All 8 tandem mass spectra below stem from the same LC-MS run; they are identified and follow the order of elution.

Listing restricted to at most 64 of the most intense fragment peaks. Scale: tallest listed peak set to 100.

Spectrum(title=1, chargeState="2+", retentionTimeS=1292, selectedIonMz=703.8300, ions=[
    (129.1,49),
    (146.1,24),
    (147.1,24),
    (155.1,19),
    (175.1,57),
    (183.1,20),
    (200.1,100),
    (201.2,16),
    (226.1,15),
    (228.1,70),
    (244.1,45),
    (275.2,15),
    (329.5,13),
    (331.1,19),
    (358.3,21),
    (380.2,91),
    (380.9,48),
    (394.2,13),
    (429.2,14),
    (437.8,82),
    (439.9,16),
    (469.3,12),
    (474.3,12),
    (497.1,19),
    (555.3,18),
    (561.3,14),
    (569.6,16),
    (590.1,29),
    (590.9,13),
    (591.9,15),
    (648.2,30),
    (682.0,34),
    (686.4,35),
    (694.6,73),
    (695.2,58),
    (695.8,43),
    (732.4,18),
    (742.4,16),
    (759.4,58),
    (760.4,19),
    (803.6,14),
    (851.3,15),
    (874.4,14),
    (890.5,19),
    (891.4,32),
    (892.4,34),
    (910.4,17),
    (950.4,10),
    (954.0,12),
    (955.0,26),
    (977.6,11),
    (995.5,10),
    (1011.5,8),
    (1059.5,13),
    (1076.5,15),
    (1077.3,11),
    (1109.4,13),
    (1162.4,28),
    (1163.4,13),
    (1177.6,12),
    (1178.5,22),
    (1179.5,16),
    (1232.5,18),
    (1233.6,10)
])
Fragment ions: y_1 +R at 175.1, y_4 +MVR at 561.3, y_6 +TP at 759.4, y_6²⁺ at 380.2, y_7 +D at 874.4, y_7²⁺ at 437.8, b_2 +NL at 228.1, b_6 at 648.2, b_11 at 1232.5, y_6-NH3 at 742.4, y_10-NH3 at 1162.4, a_2 at 200.1, b_3 or y_2 at 331.1, b_10-NH3 or y_9-NH3 at 1059.5, y_9 or b_10 at 1076.5, precursor-H2O²⁺ at 694.6, y_6 isotope at 760.4, y_10-NH3 isotope at 1163.4, b_11 isotope at 1233.6
Proposed sequence: NLCSDDTPMVRR, probability 0.90
Protein match: Serine/threonine-protein phosphatase 2A 65 kDa regulatory subunit A alpha isoform (PPP2R1A, P30153)

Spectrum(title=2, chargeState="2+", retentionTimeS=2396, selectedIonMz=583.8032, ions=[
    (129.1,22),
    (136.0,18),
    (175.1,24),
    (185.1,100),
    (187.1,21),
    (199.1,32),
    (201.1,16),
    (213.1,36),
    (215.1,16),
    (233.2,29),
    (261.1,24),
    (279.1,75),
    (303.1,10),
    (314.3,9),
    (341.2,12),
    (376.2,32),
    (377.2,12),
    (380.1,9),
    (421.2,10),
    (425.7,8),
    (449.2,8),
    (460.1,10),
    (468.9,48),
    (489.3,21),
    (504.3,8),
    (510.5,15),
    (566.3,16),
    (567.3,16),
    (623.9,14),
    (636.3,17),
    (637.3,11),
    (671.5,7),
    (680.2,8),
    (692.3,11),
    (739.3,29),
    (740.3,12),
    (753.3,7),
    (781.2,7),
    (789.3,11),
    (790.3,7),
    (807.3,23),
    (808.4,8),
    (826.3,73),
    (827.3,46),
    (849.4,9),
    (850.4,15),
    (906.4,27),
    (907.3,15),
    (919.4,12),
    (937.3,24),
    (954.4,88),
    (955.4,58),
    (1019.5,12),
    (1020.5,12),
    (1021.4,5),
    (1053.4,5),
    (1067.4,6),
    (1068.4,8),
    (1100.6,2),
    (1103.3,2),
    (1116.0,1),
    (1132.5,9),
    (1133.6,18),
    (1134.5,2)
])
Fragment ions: y_1 +R at 175.1, y_3 +SN at 376.2, y_4 +L at 489.3, y_5 +F at 636.3, y_6 +C at 739.3, y_7 +S at 826.3, y_8 +Q at 954.4, y_9 +I at 1067.4, b_2 +VI at 213.1, b_3 +Q at 341.2, y_8-H2O²⁺ at 468.9, a_2 at 185.1, a_8 at 850.4, y_3 isotope at 377.2, y_6 isotope at 740.3, y_7 isotope at 827.3, y_8 isotope at 955.4
Proposed sequence: VIQSCFLSNR, probability 0.90

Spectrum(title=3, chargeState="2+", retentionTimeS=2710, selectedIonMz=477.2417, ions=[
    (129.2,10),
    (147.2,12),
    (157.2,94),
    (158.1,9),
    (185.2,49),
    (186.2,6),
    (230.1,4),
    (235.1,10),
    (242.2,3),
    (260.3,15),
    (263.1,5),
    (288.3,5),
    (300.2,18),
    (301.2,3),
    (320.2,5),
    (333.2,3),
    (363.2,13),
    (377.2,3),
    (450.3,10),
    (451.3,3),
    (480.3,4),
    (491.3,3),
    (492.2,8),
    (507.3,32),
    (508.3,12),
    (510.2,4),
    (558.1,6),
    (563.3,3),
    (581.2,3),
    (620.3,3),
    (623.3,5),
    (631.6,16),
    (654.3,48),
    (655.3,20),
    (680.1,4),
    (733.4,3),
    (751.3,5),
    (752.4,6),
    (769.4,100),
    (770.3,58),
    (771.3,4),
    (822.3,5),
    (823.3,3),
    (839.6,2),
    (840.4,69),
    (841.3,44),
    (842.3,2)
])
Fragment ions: y_1 +K at 147.2, y_2 +L at 260.3, y_3 +C at 363.2, y_4 +S at 450.3, y_5 +G at 507.3, y_6 +F at 654.3, y_7 +D at 769.4, y_8 +A at 840.4, b_2 +LA at 185.2, b_3 +D at 300.2, y_1-H2O at 129.2, y_2-H2O at 242.2, y_7-H2O at 751.3, y_7-NH3 at 752.4, y_8-H2O at 822.3, a_2 at 157.2, a_6 at 563.3, y_4 isotope at 451.3, y_5 isotope at 508.3, y_6 isotope at 655.3, y_7 isotope at 770.3, y_8 isotope at 841.3
Proposed sequence: LADFGSCLK, probability 0.90

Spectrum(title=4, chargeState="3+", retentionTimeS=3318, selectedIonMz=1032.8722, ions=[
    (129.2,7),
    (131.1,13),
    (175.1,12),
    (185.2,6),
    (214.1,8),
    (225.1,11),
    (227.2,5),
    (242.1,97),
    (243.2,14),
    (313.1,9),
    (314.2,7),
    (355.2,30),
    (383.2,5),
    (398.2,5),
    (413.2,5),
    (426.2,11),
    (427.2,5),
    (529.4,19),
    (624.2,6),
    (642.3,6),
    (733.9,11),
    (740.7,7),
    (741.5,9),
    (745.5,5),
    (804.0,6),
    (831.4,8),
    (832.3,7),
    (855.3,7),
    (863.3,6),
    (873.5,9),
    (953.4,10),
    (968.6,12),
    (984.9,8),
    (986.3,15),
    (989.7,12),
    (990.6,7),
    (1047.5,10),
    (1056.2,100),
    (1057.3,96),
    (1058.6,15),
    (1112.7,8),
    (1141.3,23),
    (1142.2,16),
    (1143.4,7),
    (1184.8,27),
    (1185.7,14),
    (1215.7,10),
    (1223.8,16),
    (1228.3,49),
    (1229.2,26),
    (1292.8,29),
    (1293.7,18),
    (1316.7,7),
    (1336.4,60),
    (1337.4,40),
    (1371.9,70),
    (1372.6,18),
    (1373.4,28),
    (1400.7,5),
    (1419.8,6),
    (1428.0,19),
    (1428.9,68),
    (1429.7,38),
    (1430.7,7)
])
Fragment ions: y_1 +R at 175.1, y_7 at 831.4, y_9²⁺ +PE at 529.4, y_11 +GT at 1215.7, y_12 +T at 1316.7, y_13 +L at 1429.7, y_19²⁺ at 1056.2, y_20²⁺ +I at 1112.7, y_21²⁺ +G at 1141.3, y_22²⁺ +S at 1184.8, y_23²⁺ +S at 1228.3, y_24²⁺ +E at 1292.8, y_25²⁺ +S at 1336.4, y_26²⁺ +A at 1371.9, y_27²⁺ +I at 1428.0, b_2 +IQ at 242.1, b_3 +I at 355.2, b_4 +A at 426.2, b_6 +SE at 642.3, b_9 +SSG at 873.5, b_10 +I at 986.3, b_2-NH3 at 225.1, b_9-H2O at 855.3, a_2 at 214.1, a_4 at 398.2, y_19-NH3²⁺ or y_19-H2O²⁺ at 1047.5, y_13 isotope at 1430.7
Proposed sequence: IQIASESSGIPERPCVLTGTPESIEQAKR, probability 0.90
Protein match: Far upstream element-binding protein 3 (FUBP3, Q96I24)

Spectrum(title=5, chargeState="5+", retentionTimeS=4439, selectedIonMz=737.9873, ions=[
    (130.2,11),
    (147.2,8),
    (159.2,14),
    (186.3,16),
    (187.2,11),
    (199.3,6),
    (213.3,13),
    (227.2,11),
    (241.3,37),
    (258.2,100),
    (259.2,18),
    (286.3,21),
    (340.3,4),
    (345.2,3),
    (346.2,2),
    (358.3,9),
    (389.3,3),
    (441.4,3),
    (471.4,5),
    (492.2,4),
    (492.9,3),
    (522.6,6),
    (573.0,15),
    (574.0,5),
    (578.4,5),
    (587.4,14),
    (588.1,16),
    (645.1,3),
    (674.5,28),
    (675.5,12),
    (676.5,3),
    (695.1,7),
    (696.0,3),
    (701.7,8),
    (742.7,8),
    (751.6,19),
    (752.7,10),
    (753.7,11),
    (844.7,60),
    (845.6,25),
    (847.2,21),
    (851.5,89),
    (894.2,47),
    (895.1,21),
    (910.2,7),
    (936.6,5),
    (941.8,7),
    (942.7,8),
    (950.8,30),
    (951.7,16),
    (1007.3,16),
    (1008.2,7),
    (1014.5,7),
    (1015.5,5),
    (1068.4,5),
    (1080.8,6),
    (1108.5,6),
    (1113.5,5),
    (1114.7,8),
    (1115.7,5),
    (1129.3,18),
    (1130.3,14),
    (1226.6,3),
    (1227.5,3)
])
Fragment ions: y_1 +K at 147.2, y_3 +IE at 389.3, y_6 +PST at 674.5, y_10²⁺ at 587.4, y_15²⁺ at 844.7, y_18²⁺ +LLV at 1007.3, y_19²⁺ +F at 1080.8, y_20²⁺ +P at 1129.3, b_2 +WV at 286.3, a_2 at 258.2, y_16²⁺ or b_15²⁺ at 894.2, y_17²⁺ or b_16²⁺ at 950.8, imm(W) at 159.2, y_6 isotope at 675.5
Proposed sequence: WVPEITHHCPKTPFLLVGTQIDLRDDPSTIEK, probability 0.90
Protein match: Cell division control protein 42 homolog (CDC42, P60953)

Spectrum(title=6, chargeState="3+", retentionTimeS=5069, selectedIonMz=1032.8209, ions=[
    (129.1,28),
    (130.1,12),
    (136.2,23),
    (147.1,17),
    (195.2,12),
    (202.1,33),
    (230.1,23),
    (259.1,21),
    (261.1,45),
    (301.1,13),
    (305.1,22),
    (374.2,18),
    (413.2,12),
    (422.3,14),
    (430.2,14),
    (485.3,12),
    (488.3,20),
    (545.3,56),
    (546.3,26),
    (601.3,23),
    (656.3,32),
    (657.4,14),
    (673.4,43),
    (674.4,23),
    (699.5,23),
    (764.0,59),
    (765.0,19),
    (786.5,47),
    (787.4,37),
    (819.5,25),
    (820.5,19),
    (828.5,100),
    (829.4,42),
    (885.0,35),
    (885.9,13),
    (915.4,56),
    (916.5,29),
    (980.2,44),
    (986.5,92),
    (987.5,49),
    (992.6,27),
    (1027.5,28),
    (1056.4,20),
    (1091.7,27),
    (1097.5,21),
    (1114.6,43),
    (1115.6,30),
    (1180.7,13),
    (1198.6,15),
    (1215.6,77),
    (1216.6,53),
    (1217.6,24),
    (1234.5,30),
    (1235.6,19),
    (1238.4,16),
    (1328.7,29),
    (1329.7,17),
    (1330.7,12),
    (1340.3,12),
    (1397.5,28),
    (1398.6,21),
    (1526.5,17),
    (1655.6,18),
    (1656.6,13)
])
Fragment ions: y_1 +K at 147.1, y_2 +N at 261.1, y_3 +I at 374.2, y_4 +N at 488.3, y_5 +G at 545.3, y_6 +Q at 673.4, y_7 +I at 786.5, y_8 +E at 915.4, y_9 +A at 986.5, y_10 +Q at 1114.6, y_11 +T at 1215.6, y_12 +L at 1328.7, y_23²⁺ at 1340.3, b_2 +NS at 202.1, b_3 +C at 305.1, b_11 at 1234.5, b_12 +Y at 1397.5, b_12²⁺ at 699.5, b_13 +E at 1526.5, b_13²⁺ at 764.0, b_14 +E at 1655.6, b_14²⁺ at 828.5, b_15²⁺ +L at 885.0, b_18²⁺ +LTQ at 1056.4, b_19²⁺ +A at 1091.7, y_1-H2O at 129.1, y_6-NH3 at 656.3, y_10-NH3 at 1097.5, y_11-NH3 at 1198.6, b_14-H2O²⁺ at 819.5, imm(Y) at 136.2, y_5 isotope at 546.3, y_6-NH3 isotope at 657.4, y_6 isotope at 674.4, y_8 isotope at 916.5, y_9 isotope at 987.5, y_10 isotope at 1115.6, y_11 isotope at 1216.6, b_11 isotope at 1235.6, y_12 isotope at 1329.7, b_12 isotope at 1398.6, b_14 isotope at 1656.6
Proposed sequence: NSCISEEERDAYEELLTQAEIQGNINK, probability 0.90
Protein match: Ras GTPase-activating-like protein IQGAP2 (IQGAP2, Q13576)

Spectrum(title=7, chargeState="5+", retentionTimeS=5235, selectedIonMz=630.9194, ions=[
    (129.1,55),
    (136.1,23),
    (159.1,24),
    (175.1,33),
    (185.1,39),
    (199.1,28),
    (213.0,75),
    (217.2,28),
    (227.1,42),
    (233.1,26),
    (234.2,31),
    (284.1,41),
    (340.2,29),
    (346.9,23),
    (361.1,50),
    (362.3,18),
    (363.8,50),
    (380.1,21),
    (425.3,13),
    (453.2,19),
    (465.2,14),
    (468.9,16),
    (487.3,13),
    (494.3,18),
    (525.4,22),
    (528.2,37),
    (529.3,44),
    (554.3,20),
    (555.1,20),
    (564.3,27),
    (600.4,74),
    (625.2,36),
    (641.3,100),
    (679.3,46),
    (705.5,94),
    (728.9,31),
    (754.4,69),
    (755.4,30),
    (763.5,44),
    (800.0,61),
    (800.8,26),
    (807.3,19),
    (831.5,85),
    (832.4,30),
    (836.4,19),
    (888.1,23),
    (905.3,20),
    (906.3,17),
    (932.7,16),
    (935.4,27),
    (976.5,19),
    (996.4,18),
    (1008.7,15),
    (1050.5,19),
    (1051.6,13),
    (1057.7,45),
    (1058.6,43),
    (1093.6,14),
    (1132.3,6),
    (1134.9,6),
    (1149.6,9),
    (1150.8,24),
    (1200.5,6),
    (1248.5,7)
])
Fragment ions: y_1 +R at 175.1, y_5 at 564.3, y_6 +D at 679.3, y_6²⁺ at 340.2, y_7 +K at 807.3, y_8²⁺ +E at 468.9, y_9 +N at 1050.5, y_10 +V at 1149.6, y_14²⁺ at 831.5, y_15²⁺ +I at 888.1, y_18²⁺ +PEL at 1057.7, y_20²⁺ +DA at 1150.8, y_21³⁺ +P at 800.0, b_4 at 528.2, b_5 +L at 641.3, b_6 +I at 754.4, a_2 at 234.2, y_18³⁺ or y_12²⁺ at 705.5, b_6 isotope at 755.4, y_9 isotope at 1051.6
Proposed sequence: NFEHLIPDAPELIHDFLVNEKDASCKR, probability 0.90
Protein match: Coatomer subunit beta (COPB1, P53618)

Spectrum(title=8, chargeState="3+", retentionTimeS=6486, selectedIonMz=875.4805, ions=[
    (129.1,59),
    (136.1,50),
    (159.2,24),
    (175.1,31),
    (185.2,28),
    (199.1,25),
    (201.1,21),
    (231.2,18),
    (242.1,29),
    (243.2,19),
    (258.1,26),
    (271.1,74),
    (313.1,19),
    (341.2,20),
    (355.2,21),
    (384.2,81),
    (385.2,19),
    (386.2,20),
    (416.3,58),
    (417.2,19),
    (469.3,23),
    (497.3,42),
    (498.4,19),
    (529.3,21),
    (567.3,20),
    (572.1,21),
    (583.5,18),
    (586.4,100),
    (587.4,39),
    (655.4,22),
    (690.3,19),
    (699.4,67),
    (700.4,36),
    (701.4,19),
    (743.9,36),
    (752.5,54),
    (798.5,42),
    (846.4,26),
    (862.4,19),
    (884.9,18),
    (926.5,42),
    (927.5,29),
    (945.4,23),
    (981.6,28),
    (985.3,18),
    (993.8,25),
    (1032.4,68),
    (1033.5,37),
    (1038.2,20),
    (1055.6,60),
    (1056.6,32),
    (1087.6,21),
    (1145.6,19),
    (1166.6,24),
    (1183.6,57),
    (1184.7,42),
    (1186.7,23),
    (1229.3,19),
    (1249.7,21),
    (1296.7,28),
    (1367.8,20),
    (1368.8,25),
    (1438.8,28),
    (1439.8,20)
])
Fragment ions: y_1 +R at 175.1, y_4 +GAL at 416.3, y_5 +L at 529.3, y_6 +G at 586.4, y_7 +L at 699.4, y_8 +V at 798.5, y_9 +Q at 926.5, y_10 +E at 1055.6, y_11 +Q at 1183.6, y_12 +I at 1296.7, y_13 +A at 1367.8, y_14 +A at 1438.8, y_19²⁺ at 985.3, b_3 +AAQ at 271.1, b_4 +L at 384.2, b_5 +I at 497.3, b_7 +GT at 655.4, b_11 at 1087.6, b_12 +V at 1186.7, y_3-H2O at 341.2, y_11-NH3 at 1166.6, a_5 at 469.3, a_10 at 945.4, b_4 isotope at 385.2, y_4 isotope at 417.2, y_6 isotope at 587.4, y_7 isotope at 700.4, y_9 isotope at 927.5, y_10 isotope at 1056.6, y_11 isotope at 1184.7, y_14 isotope at 1439.8
Proposed sequence: AAQLIGTCSQNVAAIQEQVLGLGALR, probability 0.90
Protein match: Hsp70-binding protein 1 (HSPBP1, Q9NZL4)

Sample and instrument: Sampled organism(s): Homo sapiens. The sample: strain: HEK; material: cell lysate; extract: GFP-Trap immunoprecipitation, on-bead trypsin/LysC digest; time: 2 days after transfection. The protein sample was treated with trypsin for digestion. The mass spectrometer used was Orbitrap Fusion, with HCD as the fragmentation method. Expect fragment mass errors of up to 0.5 m/z.